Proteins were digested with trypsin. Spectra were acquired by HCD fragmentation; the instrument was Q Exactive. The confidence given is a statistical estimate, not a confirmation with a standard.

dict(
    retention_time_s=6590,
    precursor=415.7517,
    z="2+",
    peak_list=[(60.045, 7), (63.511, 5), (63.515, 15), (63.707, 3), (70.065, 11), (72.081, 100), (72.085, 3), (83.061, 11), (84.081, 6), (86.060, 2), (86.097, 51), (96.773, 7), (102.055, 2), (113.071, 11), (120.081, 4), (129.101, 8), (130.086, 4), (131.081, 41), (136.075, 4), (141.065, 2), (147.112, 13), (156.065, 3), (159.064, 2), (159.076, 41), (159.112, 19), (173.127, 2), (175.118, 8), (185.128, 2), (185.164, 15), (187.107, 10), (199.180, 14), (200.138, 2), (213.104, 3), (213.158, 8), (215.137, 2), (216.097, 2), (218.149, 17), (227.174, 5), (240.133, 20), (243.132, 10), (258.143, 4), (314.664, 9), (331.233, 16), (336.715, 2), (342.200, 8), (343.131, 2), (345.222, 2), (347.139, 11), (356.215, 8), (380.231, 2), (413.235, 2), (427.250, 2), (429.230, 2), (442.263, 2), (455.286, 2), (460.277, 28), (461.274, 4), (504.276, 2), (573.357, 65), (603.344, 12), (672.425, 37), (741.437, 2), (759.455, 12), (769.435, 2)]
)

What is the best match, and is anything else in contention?
ASVIELAK
Estimated confidence: 99%

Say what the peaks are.
60.045 imm S | 72.081 imm V | 84.081 imm K-NH3 | 86.097 imm L/I | 102.055 imm E | 129.101 y1-H2O+ | 130.086 y1-NH3+ | 131.081 a2+ | 141.065 b2-H2O+ | 147.112 y1+ | 159.076 b2+ | 159.112 int(SV-CO) | 185.128 int(LA) | 185.164 int(VI-CO) | 187.107 int(SV) | 200.138 y2-H2O+ | 213.158 int(VI) | 215.137 int(IE-CO) | 218.149 y2+ | 240.133 b3-H2O+ | 243.132 int(IE) | 258.143 b3+ | 331.233 y3+ | 336.715 y6++ | 342.200 int(VIE) | 356.215 int(IEL) | 380.231 y7++ | 427.250 int(IELA) | 429.230 int(SVIE) | 442.263 y4-H2O+ | 455.286 int(VIEL) | 460.277 y4+ | 573.357 y5+ | 672.425 y6+ | 759.455 y7+

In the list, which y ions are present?
y1, y2, y3, y4, y5, y6 and y7.